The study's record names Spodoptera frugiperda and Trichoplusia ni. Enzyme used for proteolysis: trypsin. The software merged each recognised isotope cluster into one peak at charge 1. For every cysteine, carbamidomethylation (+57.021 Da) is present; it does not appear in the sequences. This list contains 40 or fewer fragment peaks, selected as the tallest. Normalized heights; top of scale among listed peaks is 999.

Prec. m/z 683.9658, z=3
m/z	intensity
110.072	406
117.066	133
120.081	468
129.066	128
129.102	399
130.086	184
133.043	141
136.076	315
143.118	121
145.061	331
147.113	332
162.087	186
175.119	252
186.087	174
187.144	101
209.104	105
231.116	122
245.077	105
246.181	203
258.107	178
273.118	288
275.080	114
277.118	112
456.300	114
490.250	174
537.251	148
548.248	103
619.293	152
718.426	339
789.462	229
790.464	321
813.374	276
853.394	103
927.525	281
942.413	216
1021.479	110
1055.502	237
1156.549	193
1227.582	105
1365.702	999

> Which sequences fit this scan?
SGQFECNATLEGHEN[Deamidated]EVK
Confidence in the match: probable, 95%

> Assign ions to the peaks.
110.072 = imm(H), 117.066 = a(2)+, 120.081 = imm(F), 129.102 = y(1)-H2O+, 130.086 = y(1)-NH3+, 133.043 = imm(C(cam)), 145.061 = b(2)+, 147.113 = y(1)+, 186.087 = internal GQ, 245.077 = internal EN[Deamidated], 246.181 = y(2)+, 273.118 = b(3)+, 275.080 = internal CN, 277.118 = internal FE, 490.250 = y(4)+, 619.293 = y(5)+, 813.374 = y(7)+, 942.413 = y(8)+, 1055.502 = y(9)+, 1156.549 = y(10)+, 1227.582 = y(11)+